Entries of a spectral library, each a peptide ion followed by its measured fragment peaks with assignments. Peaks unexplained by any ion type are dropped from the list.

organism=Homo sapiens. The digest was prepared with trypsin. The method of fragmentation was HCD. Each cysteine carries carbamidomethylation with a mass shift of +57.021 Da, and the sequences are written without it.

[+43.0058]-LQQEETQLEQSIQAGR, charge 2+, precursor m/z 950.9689
(232.140 56) <y2>
(240.097 16) <QE-H2O internal>
(242.149 24) <QL internal>
(257.124 25) <QQ internal>
(258.107 20) <QE internal>
(285.155 31) <b2>
(303.177 71) <y3>
(369.139 17) <QEE-H2O internal>
(370.208 17) <IQAG internal>
(386.166 18) <QQE internal>
(387.150 23) <QEE internal>
(413.215 26) <b3>
(414.210 10) <y4-NH3>
(431.235 93) <y4>
(499.250 14) <QLEQ internal>
(515.208 16) <QQEE internal>
(542.255 42) <b4>
(544.320 29) <y5>
(631.351 69) <y6>
(671.297 20) <b5>
(742.387 9) <y7-NH3>
(754.335 14) <b6-H2O>
(759.409 63) <y7>
(772.345 17) <b6>
(799.889 12) <y14-H2O++>
(863.919 28) <y15-H2O++>
(870.443 8) <y8-H2O>
(871.430 8) <y8-NH3>
(888.451 100) <y8>
(996.461 7) <b8-NH3>
(1001.535 83) <y9>
(1013.487 33) <b8>
(1111.589 7) <y10-H2O>
(1112.576 14) <y10-NH3>
(1129.593 43) <y10>
(1230.642 67) <y11>
(1341.669 8) <y12-H2O>
(1342.667 8) <y12-NH3>
(1359.684 52) <y12>
(1471.708 7) <y13-NH3>
(1488.726 39) <y13>
(1599.761 10) <y14-NH3>
(1616.790 19) <y14>
Probability correct: 99%

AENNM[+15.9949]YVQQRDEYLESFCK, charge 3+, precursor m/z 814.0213
(101.072 17) <imm. Q>
(102.055 32) <imm. E>
(120.081 62) <imm. F>
(129.102 86) <y1-H2O>
(130.087 27) <y1-NH3>
(133.043 30) <imm. C(cam)>
(136.076 46) <imm. Y>
(147.112 31) <y1>
(173.092 68) <a2>
(201.087 38) <b2>
(289.133 20) <y2-H2O>
(307.143 100) <y2>
(330.166 20) <LES internal>
(376.128 13) <NNM[+15.9949] internal>
(454.212 25) <y3>
(541.244 44) <y4>
(652.275 7) <y5-H2O>
(670.283 21) <y5>
(747.331 14) <y17+++>
(783.378 23) <y6>
(793.356 20) <y12-NH3++>
(801.864 28) <y12++>
(851.396 22) <y13++>
(932.926 21) <y14++>
Probability correct: 99%

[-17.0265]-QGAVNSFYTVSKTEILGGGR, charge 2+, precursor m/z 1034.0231
(120.080 4) <imm. F>
(202.081 6) <NS internal>
(311.170 41) <a4>
(339.163 30) <b4>
(346.182 26) <y4>
(453.208 40) <b5>
(459.266 31) <y5>
(522.229 41) <b6-H2O>
(540.239 43) <b6>
(572.351 29) <y6>
(669.296 29) <b7-H2O>
(802.438 49) <y8>
(930.533 13) <y9>
(1017.564 100) <y10>
(1116.631 42) <y11>
(1217.678 73) <y12>
(1380.747 50) <y13>
(1527.796 12) <y14>
Probability correct: 99%